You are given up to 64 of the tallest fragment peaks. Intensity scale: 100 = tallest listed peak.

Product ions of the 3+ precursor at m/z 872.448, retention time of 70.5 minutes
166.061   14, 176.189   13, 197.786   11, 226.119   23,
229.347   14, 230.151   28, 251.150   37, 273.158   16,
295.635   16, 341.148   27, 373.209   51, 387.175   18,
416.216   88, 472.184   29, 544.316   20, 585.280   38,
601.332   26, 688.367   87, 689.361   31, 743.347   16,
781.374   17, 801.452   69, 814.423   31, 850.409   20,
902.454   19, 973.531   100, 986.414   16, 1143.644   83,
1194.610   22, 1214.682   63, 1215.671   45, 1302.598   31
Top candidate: TKPQDMISAGGESVAGITAISGKPGDK
Estimated probability: 90%
Calculated monoisotopic mass: 2614.3272 Da
Backbone bonds with an ion: 11 of 26
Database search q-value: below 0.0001
Protein match: Calpastatin (CAST, P20810)
Position in protein: 101-127
Measured neutral mass: 2614.322 Da
Order taken from the database: T1-K2, P3-I7, S8-S13, G16-I17, T18-A19, P24-K27
Fragment assignments: 973.53 (y10); 416.22 (y4); 688.37 (y7); 1143.64 (y12); 801.45 (y8); 1214.68 (y13); 373.21 (internal-TAIS); 814.42 (b7); 1302.60 (b13); 230.15 (b2); 341.15 (internal-PQD); 601.33 (y6); 226.12 (internal-PQ); 544.32 (y5); 273.16 (internal-SGK)

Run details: The sample was taken from Homo sapiens. Cleaved with trypsin. The instrument was Orbitrap Fusion Lumos.